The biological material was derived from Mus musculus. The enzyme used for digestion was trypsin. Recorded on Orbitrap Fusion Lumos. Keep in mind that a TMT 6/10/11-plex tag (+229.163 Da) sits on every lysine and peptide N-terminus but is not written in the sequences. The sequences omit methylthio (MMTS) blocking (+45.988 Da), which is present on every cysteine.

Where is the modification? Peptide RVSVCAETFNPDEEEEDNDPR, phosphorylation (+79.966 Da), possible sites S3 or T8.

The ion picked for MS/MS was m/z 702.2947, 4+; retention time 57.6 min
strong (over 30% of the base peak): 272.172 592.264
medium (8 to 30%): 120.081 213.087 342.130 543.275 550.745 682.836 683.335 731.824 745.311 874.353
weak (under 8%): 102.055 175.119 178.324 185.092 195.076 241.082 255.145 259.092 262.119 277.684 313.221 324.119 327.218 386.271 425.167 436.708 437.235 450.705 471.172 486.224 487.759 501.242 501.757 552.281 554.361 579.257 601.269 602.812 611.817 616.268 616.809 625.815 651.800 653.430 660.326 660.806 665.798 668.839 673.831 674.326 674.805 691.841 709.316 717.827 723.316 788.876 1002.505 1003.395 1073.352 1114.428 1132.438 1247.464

Checked against b5 2+ at 450.705, b6 2+ at 486.224 and b7 2+ at 550.745: S3 fits, no fit for T8. Modification site S3, peptide RVS[+79.9663]VCAETFNPDEEEEDNDPR.

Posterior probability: 99%
Ions assigned: Imm-E = 102.055; Imm-F = 120.081; y1 = 175.119; int(PD-CO) = 185.092; int(PD) = 213.087; int(EE-H2O) = 241.082; y2-NH3 = 255.145; int(EE) = 259.092; int(FN) = 262.119; y2 = 272.172; b3-H3PO4 2+ = 277.684; int(PDE-H2O) = 324.119; b4-H3PO4 2+ = 327.218; int(PDE) = 342.130; b1 = 386.271; b6-H3PO4 2+ = 437.235; b5 2+ = 450.705; int(PDEE) = 471.172; b6 2+ = 486.224; y4 = 501.242; b7-H3PO4 2+ = 501.757; b7 2+ = 550.745; b8-H3PO4 2+ = 552.281; b3-H3PO4 = 554.361; b8-H2O 2+ = 592.264; b8 2+ = 601.269; y5 = 616.268; b9-H3PO4 2+ = 625.815; b4-H3PO4 = 653.430; b9-H2O 2+ = 665.798; b9 2+ = 674.805; b10-H3PO4 2+ = 682.836; b10-H3PO4 2+ 13C = 683.335; b10-NH3 2+ = 723.316; b10 2+ = 731.824; y6 = 745.311; b12-H3PO4 2+ = 788.876; y7 = 874.353; b7-H3PO4 = 1002.505; y8 = 1003.395; y9-H2O = 1114.428; y9 = 1132.438; y10 = 1247.464